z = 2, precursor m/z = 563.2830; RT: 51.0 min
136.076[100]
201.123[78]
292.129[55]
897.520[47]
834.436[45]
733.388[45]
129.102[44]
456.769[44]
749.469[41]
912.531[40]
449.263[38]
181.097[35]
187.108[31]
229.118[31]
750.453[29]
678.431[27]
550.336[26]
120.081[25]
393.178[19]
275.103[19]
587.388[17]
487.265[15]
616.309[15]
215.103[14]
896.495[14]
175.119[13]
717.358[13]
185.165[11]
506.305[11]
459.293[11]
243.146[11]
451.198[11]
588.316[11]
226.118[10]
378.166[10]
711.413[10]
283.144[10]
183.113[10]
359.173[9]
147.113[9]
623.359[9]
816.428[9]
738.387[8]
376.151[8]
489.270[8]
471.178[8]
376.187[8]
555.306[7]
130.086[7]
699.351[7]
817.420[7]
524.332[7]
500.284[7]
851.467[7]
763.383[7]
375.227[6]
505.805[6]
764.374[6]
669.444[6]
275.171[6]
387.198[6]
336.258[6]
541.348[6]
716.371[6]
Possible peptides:
* YQTPFNKEV, probability 99%
Modifications: none
Calculated mass: 1124.5502 Da
Error: +1.1 ppm
Backbone bonds with an ion: 4 of 8
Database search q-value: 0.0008
Taxon: Homo sapiens
Observed mass: 1124.551 Da
Assigned peaks: Imm-Y 136.076, b2 292.129, y7 834.436, y6 733.388, y2-18 229.118, Imm-F 120.081, b3 393.178, b2-17 275.103, internal PFNK 487.265, internal PFNKE 616.309, internal PFN 359.173, y7-18 816.428, b3-17 376.151, y4 489.270, y3 375.227
Probable second peptide in the scan: DIFYKAIQK, 2+, precursor 563.32. Ions: y1 147.113, y2 275.171, b3 376.187, y4 459.293, y5 587.388, b6 738.387, y6 750.453, b7 851.467, y7 897.520

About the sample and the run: The sample was prepared from Homo sapiens. Conditions of this sample: extract: HLA-I bound peptides (immunoprecipitation). The peptides went into the measurement without being digested by a protease. The mass spectrometer used was Orbitrap Fusion Lumos, with HCD as the fragmentation method.